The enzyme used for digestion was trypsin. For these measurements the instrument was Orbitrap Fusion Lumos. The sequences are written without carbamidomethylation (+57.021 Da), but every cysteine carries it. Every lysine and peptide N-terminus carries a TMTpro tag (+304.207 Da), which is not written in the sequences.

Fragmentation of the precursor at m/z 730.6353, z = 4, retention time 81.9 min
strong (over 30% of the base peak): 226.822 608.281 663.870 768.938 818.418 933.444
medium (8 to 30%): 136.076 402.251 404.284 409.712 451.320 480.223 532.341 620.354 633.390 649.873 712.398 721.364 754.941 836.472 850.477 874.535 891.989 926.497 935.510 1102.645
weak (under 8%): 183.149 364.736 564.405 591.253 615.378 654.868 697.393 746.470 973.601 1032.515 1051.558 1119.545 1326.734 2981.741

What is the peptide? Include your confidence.
VQTLGAVEHSPLYTSVDPLQSMSR 0.99

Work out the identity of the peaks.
[(480.223, "y4"), (608.281, "y5"), (721.364, "y6"), (818.418, "y7"), (409.712, "y7^2+"), (933.444, "y8"), (1032.515, "y9"), (1119.545, "y10"), (404.284, "b1"), (532.341, "b2"), (633.390, "b3"), (746.470, "b4"), (874.535, "b6"), (973.601, "b7"), (1102.645, "b8"), (620.354, "b9^2+"), (1326.734, "b10"), (663.870, "b10^2+"), (712.398, "b11^2+"), (768.938, "b12^2+"), (850.477, "b13^2+"), (1051.558, "b17^2+"), (591.253, "y5-17"), (615.378, "b3-18"), (654.868, "b10-18^2+"), (891.989, "b14-18^2+"), (935.510, "b15-18^2+"), (136.076, "immonium Y")]

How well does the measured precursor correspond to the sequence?
The calculated m/z comes out at 730.6356, for an error of -0.4 ppm.